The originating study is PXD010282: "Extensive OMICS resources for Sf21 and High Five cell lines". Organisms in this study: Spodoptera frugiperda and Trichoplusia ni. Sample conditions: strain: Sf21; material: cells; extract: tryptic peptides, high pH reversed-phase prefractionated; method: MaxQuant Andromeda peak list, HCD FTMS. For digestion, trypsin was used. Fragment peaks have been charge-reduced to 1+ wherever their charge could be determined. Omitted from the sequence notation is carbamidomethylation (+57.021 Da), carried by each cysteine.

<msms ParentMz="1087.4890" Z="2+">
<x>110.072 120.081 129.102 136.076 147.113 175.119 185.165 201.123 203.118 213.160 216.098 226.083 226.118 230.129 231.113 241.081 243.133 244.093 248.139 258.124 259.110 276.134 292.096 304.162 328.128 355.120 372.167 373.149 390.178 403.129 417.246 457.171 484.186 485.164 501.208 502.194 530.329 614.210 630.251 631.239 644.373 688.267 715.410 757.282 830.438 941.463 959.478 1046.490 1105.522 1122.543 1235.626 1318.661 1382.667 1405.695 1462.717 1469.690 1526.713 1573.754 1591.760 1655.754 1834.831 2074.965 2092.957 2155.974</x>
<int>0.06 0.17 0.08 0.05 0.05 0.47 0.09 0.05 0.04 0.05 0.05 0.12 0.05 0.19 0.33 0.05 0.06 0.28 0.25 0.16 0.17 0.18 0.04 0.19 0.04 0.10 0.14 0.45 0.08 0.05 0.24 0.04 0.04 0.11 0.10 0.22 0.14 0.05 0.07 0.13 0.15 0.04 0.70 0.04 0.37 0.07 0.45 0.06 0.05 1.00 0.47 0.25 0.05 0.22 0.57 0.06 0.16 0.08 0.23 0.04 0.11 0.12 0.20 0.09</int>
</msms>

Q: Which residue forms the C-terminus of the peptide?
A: R, arginine.

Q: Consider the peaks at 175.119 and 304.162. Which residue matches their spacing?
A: The gap amounts to 129.043; the matching residue is glutamate (E) at residue mass 129.043.

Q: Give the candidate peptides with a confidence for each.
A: QFNEEGSM[+15.9949]IYEDANLLER - very high

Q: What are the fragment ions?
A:
* 175.119 = y1
* 304.162 = y2
* 417.246 = y3
* 530.329 = y4
* 644.373 = y5
* 715.410 = y6
* 830.438 = y7
* 959.478 = y8
* 1122.543 = y9
* 1235.626 = y10
* 1382.667 = y11
* 1469.690 = y12
* 1526.713 = y13
* 1655.754 = y14
* 276.134 = b2
* 390.178 = b3
* 941.463 = y8-H2O
* 1105.522 = y9-NH3
* 1318.661 = y11-CH4SO
* 1405.695 = y12-CH4SO
* 1462.717 = y13-CH4SO
* 1591.760 = y14-CH4SO
* 258.124 = b2-H2O
* 259.110 = b2-NH3
* 372.167 = b3-H2O
* 373.149 = b3-NH3
* 501.208 = b4-H2O
* 502.194 = b4-NH3
* 630.251 = b5-H2O
* 631.239 = b5-NH3
* 248.139 = a2
* 216.098 = internal-NE-CO
* 226.083 = internal-NE-H2O
* 243.133 = internal-LE
* 244.093 = internal-NE
* 292.096 = internal-GSM[+15.9949]
* 120.081 = imm. F
* 136.076 = imm. Y